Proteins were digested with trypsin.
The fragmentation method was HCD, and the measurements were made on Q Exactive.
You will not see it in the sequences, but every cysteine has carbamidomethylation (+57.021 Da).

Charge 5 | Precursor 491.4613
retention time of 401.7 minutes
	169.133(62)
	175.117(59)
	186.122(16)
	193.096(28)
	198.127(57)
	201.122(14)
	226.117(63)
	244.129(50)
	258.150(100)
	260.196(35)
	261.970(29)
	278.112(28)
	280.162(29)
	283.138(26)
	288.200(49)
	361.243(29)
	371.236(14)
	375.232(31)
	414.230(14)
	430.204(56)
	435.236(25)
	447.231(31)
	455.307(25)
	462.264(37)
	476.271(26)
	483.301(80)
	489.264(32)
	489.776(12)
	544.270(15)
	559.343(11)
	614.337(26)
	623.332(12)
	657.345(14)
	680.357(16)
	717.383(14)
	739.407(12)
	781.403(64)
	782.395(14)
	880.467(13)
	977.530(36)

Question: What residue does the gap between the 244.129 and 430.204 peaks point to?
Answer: Subtraction gives 186.075, which matches the residue mass of tryptophan (W) (186.079).

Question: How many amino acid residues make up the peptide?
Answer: 22 residues.

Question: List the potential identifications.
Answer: DKWIGGYLDKDGKPVTGFDTLK
Confidence in the match: 0.99
Lower-ranked matches: none found

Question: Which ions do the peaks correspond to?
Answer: 260.20 is y2, 361.24 is y3, 476.27 is y4, 623.33 is y5, 680.36 is y6, 781.40 is y7, 880.47 is y8, 977.53 is y9, 489.26 is y9²⁺, 244.13 is b2, 430.20 is b3, 657.35 is b6, 226.12 is b2-H2O, 278.11 is internal-GGY

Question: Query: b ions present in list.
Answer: b2, b3 and b6.

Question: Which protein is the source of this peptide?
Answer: Methyltransferase type 11 domain-containing protein (TRIADDRAFT_57054, B3S0H9, Trichoplax adhaerens), residues 236 to 257.

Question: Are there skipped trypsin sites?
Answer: Missed after K2 and K10; count 2.

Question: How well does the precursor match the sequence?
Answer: The deviation from the calculated m/z of 491.4600 is +2.6 ppm.